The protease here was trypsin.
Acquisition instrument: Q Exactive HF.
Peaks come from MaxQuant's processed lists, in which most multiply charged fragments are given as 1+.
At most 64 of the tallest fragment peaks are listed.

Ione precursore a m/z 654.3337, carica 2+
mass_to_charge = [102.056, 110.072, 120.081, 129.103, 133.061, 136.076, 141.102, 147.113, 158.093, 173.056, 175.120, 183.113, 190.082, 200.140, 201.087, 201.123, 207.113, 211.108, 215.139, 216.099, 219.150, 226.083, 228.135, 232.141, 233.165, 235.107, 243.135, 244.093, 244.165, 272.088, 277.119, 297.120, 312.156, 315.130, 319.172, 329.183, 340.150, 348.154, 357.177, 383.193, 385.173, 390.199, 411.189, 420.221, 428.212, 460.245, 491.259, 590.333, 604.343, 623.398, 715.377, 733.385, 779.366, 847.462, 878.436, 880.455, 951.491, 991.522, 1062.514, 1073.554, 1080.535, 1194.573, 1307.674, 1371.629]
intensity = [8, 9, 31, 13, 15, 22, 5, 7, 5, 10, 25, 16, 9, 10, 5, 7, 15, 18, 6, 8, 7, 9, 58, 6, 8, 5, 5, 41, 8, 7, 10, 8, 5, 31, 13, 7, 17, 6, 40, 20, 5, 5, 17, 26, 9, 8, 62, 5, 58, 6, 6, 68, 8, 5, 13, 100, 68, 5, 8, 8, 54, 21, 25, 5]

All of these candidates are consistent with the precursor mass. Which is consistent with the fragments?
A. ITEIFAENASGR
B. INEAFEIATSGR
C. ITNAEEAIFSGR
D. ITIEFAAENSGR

B

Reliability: confident
Fragment assignments: 102.06: imm(E), 120.08: imm(F), 158.09: y1-NH3, 175.12: y1, 200.14: a2, 201.09: int. EA, 211.11: b2-NH3, 215.14: int. EI-CO, 216.10: int. NE-CO, 226.08: int. NE-H2O, 228.14: b2, 232.14: y2, 243.14: int. EI, 244.09: int. NE, 277.12: int. FE, 297.12: int. NEA-H2O, 315.13: int. NEA, 319.17: y3, 329.18: a3, 340.15: b3-NH3, 348.15: int. EAF, 357.18: b3, 411.19: b4-NH3, 420.22: y4, 428.21: b4, 491.26: y5, 604.34: y6, 715.38: y7-H2O, 733.39: y7, 880.46: y8, 951.49: y9, 1062.51: y10-H2O, 1080.54: y10, 1194.57: y11